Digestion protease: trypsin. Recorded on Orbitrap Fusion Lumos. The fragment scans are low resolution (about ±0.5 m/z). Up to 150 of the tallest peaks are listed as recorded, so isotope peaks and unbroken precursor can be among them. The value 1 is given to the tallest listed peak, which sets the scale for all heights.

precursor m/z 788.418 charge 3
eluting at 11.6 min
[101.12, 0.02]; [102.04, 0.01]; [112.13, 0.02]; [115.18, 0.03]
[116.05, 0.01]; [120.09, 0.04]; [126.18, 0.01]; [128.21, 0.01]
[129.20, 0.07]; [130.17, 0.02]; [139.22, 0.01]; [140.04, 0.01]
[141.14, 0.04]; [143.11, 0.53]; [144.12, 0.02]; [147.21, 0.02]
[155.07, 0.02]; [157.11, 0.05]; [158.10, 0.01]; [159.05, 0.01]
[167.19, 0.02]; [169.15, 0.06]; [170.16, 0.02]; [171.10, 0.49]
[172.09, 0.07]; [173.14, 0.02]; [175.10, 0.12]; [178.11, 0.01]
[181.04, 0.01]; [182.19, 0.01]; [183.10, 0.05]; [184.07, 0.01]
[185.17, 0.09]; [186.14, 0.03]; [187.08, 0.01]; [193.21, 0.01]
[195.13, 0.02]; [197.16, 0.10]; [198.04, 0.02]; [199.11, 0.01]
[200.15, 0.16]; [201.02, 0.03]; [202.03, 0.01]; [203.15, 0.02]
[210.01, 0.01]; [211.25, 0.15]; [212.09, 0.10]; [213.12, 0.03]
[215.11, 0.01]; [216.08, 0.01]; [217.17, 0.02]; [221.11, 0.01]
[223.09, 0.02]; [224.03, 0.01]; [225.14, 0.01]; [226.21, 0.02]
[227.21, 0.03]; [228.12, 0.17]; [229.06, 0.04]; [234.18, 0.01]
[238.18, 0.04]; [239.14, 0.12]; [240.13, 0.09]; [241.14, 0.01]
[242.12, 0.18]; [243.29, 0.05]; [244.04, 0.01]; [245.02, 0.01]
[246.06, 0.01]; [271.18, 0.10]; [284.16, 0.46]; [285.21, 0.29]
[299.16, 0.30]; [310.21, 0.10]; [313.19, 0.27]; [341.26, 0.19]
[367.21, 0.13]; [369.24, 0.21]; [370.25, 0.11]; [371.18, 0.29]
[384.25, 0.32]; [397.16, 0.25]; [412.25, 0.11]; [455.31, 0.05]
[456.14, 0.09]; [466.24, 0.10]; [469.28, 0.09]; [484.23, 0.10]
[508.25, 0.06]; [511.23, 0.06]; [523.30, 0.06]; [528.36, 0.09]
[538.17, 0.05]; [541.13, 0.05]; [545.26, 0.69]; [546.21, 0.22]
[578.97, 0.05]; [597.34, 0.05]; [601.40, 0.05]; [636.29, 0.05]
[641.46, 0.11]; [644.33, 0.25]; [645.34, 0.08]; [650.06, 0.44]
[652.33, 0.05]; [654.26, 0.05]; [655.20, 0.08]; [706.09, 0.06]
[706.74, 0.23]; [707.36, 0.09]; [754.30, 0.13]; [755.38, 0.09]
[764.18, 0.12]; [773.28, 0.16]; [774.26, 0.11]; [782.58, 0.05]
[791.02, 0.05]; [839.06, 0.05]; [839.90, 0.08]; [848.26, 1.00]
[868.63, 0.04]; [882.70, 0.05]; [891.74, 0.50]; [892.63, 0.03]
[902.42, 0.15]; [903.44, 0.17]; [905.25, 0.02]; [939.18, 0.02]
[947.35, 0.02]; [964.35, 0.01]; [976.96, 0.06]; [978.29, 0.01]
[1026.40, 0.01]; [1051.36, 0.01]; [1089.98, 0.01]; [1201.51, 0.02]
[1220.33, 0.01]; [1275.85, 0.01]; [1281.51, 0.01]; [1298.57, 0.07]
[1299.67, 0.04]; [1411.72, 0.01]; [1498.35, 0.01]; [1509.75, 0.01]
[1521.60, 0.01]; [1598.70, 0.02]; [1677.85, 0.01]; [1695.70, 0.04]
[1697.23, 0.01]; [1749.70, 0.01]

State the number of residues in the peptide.
Length: 23 residues.

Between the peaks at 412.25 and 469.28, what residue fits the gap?
The distance between the peaks is 57.03, which fits the residue mass of glycine (G), 57.02.

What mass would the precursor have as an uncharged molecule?
2362.232 Da, calculated as (m/z − 1.00728) × 3.

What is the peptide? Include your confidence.
VAAGLGLSPADLPNGKEEVPIC(+57.02)R
Match probability: 99%

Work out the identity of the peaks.
a2 143.11; y1-H2O 157.11; b2 171.10; y1 175.10; b3 242.12; a4 271.18; b4 299.16; b5 412.25; b6 469.28; y4 545.26; y4 isotope 546.21; y10++ 601.40; y5 644.33; y5 isotope 645.34; y11++ 650.06; y12++ 706.74; y13++ 764.18; y6 773.28; y15-H2O++ 839.06; y15++ 848.26; y16++ 891.74; y7 902.42; y18++ 976.96; y11 1298.57; y11 isotope 1299.67; y12 1411.72